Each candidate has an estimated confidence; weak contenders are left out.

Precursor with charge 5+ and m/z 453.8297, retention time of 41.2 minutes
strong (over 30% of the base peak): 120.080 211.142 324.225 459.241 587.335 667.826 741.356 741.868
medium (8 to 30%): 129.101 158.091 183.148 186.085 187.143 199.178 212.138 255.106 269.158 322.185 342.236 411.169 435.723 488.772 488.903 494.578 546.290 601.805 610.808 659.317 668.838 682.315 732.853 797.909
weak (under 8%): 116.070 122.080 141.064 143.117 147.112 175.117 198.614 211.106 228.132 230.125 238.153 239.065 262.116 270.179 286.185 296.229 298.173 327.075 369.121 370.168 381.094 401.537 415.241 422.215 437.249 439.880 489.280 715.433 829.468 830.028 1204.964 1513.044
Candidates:
* NASPISTLFNEDFNKKHFR: 99%
PTMs: none
Precursor mass error: -9.6 ppm
Share of listed intensity explained: 60%
Bonds covered: 14 of 18
Protein: Heat shock transcription factor, Y-linked (HSFY1, Q96LI6)
Order taken from the database: N1-A2, S3-P4, I5-T7
Assigned peaks:
- 175.117: y1
- 322.185: y2
- 459.241: y3
- 230.125: y3 2+
- 587.335: y4
- 715.433: y5
- 829.468: y6
- 415.241: y6 2+
- 488.772: y7 2+
- 546.290: y8 2+
- 610.808: y9 2+
- 667.826: y10 2+
- 741.356: y11 2+
- 494.578: y11 3+
- 797.909: y12 2+
- 186.085: b2
- 370.168: b4
- 601.805: y9-H2O 2+
- 659.317: y10-NH3 2+
- 732.853: y11-NH3 2+
- 255.106: b3-H2O
- 158.091: a2
- 183.148: PI-CO internal
- 211.142: PI internal
- 262.116: FN internal
- 298.173: SPI internal
- 120.080: immonium F

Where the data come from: The analysed material came from Homo sapiens. Protein digestion was performed with trypsin. Ion dissociation was performed by HCD.